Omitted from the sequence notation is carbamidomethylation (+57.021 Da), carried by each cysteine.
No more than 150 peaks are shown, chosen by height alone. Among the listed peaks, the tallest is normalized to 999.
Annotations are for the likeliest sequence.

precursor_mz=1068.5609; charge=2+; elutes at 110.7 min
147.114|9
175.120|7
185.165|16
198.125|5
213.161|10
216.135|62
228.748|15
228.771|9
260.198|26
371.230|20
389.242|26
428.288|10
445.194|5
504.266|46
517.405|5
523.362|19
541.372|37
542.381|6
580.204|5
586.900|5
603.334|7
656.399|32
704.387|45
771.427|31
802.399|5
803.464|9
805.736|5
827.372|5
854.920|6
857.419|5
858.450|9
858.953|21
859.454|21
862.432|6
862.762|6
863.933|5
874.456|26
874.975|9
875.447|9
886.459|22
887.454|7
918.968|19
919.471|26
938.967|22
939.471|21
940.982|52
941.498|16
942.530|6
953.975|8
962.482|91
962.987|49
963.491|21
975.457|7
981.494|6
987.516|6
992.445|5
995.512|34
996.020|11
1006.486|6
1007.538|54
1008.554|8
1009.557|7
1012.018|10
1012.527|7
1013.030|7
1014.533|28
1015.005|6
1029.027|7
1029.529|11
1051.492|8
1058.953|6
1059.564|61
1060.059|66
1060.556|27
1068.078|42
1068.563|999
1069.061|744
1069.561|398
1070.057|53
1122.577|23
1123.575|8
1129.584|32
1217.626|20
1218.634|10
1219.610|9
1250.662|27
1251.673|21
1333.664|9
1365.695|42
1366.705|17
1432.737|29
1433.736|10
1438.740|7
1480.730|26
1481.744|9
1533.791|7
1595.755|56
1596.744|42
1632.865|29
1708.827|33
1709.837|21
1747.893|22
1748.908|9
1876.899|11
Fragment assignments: y1 147.11, a2 185.17, int. SK-H2O 198.13, b2 213.16, int. SK 216.14, y2 260.20, y3-H2O 371.23, y3 389.24, b4 428.29, int. TVDE 445.19, y4 504.27, b5-H2O 523.36, b5 541.37, b5 isotope 542.38, y5 603.33, b6 656.40, y6 704.39, b7 771.43, y7 803.46, y15++ 854.92, b16++ 874.46, b8 886.46, b8 isotope 887.45, y16++ 918.97, y16++ isotope 919.47, b17++ 938.97, b17++ isotope 939.47, y17-NH3++ 953.98, y17++ 962.48, y17++ isotope 962.99, y17++ 2nd isotope 963.49, b18++ 995.51, b18++ isotope 996.02, y9 1007.54, y18++ 1012.02, y18++ isotope 1012.53, y18++ 2nd isotope 1013.03, b9 1014.53, precursor-H2O++ 1059.56, precursor-H2O++ isotope 1060.06, precursor-H2O++ 2nd isotope 1060.56, precursor++ 1068.56, precursor++ isotope 1069.06, precursor++ 2nd isotope 1069.56, precursor++ 3rd isotope 1070.06, y10 1122.58, y10 isotope 1123.58, b10 1129.58, y11 1250.66, y11 isotope 1251.67, b12 1333.66, y12 1365.70, y12 isotope 1366.71, b13 1432.74, b13 isotope 1433.74, y13 1480.73, y13 isotope 1481.74, b14 1533.79, y14 1595.76, b15 1632.87, y15 1708.83, y15 isotope 1709.84, b16 1747.89, b16 isotope 1748.91, b17 1876.90
Rank 1: IVSKIDDDKDGFVTVDELK (high)
PTMs: none
Molecular formula: C94H154N22O34
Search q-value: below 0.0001
Organism: Mus musculus
Precursor neutral mass: 2135.107 Da
Order not shown by the fragments: G11-F12

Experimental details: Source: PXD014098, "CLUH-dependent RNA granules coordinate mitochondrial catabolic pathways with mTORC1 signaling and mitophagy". Species sampled: Mus musculus. Conditions of this sample: material: primary hepatocytes; genotype: liver-specific Cluh knockout. Protein cleavage by trypsin. Instrument: Q Exactive (fragmentation by HCD).